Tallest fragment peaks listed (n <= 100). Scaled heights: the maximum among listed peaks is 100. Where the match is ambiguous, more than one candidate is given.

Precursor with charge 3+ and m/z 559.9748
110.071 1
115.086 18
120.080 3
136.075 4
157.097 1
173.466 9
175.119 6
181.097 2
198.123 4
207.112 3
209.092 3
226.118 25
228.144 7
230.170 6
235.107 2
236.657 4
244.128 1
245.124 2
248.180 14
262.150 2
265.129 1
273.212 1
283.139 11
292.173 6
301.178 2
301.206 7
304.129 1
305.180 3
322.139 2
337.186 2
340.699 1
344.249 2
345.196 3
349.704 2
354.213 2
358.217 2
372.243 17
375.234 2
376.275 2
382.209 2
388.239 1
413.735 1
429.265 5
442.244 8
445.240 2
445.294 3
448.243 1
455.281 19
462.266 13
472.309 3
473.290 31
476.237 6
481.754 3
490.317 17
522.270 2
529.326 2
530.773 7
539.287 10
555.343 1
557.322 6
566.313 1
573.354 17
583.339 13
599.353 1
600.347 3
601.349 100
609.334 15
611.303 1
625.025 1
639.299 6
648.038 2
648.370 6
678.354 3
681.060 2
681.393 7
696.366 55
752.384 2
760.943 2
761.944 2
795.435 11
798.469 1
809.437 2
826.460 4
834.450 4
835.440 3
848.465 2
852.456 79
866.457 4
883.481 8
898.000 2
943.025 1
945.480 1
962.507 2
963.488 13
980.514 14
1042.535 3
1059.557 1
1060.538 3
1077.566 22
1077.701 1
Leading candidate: [TMT6plex]-AATQPQGVSFSLSR
Match confidence: secure
Alternative assignments: none
Modifications: a TMT 6/10/11-plex tag on the N-terminus; Mass error: -1.4 ppm; Explained intensity: 75%; Cleavages seen: 13 of 13; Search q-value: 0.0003; Protein: Protein transport protein SEC31 (CTHT_0002660, G0RZE3); Protein positions: 351-364; Observed mass: 1676.903 Da; Residues the ladder does not order: none
Identified fragments: 120.080 imm. F; 157.097 int(GV); 175.119 y1; 198.123 int(QP-CO); 207.112 int(SF-CO); 226.118 int(QP); 230.170 intact tag; 235.107 int(SF); 244.128 int(GVS); 245.124 y2-NH3; 262.150 y2; 273.212 a1; 283.139 int(PQG); 301.206 b1; 304.129 int(SFS-H2O); 322.139 int(SFS); 344.249 a2; 372.243 b2; 375.234 y3; 382.209 int(PQGV); 445.240 y4-NH3; 445.294 a3; 455.281 b3-H2O; 462.266 y4; 473.290 b3; 481.754 y9-H2O^2; 530.773 y10-NH3^2; 539.287 y10^2; 573.354 a4; 583.339 b4-H2O; 601.349 b4; 609.334 y5; 678.354 y6-H2O; 696.366 y6; 795.435 y7; 798.469 a6; 809.437 b6-NH3; 826.460 b6; 834.450 y8-H2O; 852.456 y8; 866.457 b7-NH3; 883.481 b7; 962.507 y9-H2O; 963.488 y9-NH3; 980.514 y9; 1059.557 y10-H2O; 1060.538 y10-NH3; 1077.566 y10

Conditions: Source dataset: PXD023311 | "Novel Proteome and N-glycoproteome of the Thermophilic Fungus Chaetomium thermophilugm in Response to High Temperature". Species sampled: Thermochaetoides thermophila. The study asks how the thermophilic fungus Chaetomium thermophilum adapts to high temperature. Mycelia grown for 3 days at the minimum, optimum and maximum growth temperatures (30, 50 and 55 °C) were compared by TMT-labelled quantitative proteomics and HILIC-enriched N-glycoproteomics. Sample details: strain: CGMCC 3.17990; material: mycelium; medium: CCM medium; time: 3 days growth; temperature: 30, 50 and 55 °C mixed in one TMT set; fraction: 4. Enzyme used for proteolysis: trypsin. Instrument and fragmentation method: Q Exactive Plus, HCD.